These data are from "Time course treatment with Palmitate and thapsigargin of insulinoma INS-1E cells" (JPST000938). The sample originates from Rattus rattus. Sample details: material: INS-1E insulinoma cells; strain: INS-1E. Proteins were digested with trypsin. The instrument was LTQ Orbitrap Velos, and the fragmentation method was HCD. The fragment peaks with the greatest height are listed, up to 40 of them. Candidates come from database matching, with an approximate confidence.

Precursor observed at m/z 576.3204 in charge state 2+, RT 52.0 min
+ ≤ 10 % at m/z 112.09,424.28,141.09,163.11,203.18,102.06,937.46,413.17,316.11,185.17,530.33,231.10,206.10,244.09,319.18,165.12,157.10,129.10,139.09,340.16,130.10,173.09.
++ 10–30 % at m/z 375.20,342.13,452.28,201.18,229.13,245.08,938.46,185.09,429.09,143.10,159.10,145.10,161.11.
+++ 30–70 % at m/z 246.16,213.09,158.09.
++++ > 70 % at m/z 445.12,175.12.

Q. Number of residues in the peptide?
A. 7 residues long.

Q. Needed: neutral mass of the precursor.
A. By the relation M = (m/z − 1.00728) × 2, M is 1150.626 Da.

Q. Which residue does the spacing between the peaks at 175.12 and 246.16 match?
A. The two peaks differ by 71.04; this matches alanine (A), residue mass 71.04.

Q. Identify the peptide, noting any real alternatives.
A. (+304.21)-FLPDEAR
Estimated probability: 99%
Other candidates: none

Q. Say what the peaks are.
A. 175.12 y1, 246.16 y2, 158.09 y1-NH3, 375.20 y3, 342.13 int. PDE, 452.28 b1, 229.13 y2-NH3, 112.09 imm R-NH3, 424.28 a1, 102.06 imm E, 413.17 int. PDEA, 316.11 int. DEA

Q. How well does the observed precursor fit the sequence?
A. -2.3 ppm, based on a calculated m/z of 576.3217.

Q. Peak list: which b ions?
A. b1.

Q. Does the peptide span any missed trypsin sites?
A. There are none.